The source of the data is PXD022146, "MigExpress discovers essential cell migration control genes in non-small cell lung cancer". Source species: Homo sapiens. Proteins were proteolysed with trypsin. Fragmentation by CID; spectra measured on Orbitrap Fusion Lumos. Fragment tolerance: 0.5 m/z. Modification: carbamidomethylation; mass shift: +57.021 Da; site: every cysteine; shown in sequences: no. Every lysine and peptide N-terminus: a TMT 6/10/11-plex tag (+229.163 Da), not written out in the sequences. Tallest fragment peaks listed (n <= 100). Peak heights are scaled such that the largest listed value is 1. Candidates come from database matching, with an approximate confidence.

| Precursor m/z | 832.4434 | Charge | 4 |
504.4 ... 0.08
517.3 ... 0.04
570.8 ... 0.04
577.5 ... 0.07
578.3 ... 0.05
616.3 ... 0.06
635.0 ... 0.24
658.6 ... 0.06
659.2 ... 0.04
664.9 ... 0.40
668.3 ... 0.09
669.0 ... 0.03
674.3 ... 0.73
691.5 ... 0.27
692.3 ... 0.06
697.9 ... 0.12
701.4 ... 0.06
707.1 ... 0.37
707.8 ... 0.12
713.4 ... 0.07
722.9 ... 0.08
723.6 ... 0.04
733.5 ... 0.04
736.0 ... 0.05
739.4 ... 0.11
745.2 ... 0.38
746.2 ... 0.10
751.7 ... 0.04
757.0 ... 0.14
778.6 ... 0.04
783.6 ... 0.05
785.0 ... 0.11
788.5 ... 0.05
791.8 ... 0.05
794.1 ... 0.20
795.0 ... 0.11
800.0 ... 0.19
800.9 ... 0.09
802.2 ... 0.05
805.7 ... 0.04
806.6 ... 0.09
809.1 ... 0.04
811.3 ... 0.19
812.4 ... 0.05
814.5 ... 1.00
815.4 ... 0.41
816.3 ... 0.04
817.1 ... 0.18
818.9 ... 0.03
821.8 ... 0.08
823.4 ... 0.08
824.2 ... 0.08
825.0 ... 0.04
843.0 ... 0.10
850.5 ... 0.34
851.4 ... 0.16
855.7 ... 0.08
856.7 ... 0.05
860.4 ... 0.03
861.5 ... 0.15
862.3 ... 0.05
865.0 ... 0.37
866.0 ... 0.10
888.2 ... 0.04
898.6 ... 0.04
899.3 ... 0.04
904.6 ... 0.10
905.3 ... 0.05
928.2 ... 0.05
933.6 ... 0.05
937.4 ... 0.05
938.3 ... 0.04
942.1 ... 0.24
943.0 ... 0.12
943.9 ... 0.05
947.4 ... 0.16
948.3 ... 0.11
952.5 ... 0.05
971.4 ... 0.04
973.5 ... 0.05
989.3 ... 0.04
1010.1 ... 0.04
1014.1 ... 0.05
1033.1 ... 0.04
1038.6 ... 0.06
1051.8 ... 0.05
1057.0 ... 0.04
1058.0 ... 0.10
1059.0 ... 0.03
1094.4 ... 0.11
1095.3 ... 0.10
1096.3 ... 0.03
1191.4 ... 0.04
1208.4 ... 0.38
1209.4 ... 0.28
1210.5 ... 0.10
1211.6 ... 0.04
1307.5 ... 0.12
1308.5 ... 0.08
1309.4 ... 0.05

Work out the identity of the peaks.
y5 = 517.3, y7 +EV = 745.2, y8 +D = 860.4, y9 +S = 947.4, y10 +F = 1094.4, y11 +N = 1208.4, y12 +V = 1307.5, y13^2+ +H = 722.9, y15^2+ +PG = 800.0, y16^2+ +T = 850.5, y18^2+ +MD = 973.5, b5^2+ = 504.4, b7^2+ +FN = 635.0, b8^2+ +I = 691.5, b9^2+ +M = 757.0, b10^2+ +D = 814.5, b11^2+ +T = 865.0, b13^2+ +PG = 942.1, b14^3+ +H = 674.3, b15^3+ +V = 707.1, b17^3+ +NF = 794.1, b19^3+ +SD = 861.5, b20^3+ or b12-18^2+ = 904.6, y7 M+1 = 746.2, y9 M+1 = 948.3, y11 M+1 = 1209.4, y12 M+1 = 1308.5

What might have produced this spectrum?
GKSYLFNIMDTPGHVNFSDEVTAGLR - 0.99

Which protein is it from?
116 kDa U5 small nuclear ribonucleoprotein component (EFTUD2, Q15029), residues 195 to 220.

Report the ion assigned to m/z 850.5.
What appears at m/z 850.5 is y16^2+, namely the last 16 residues (TPGHVNFSDEVTAGLR), charge 2+.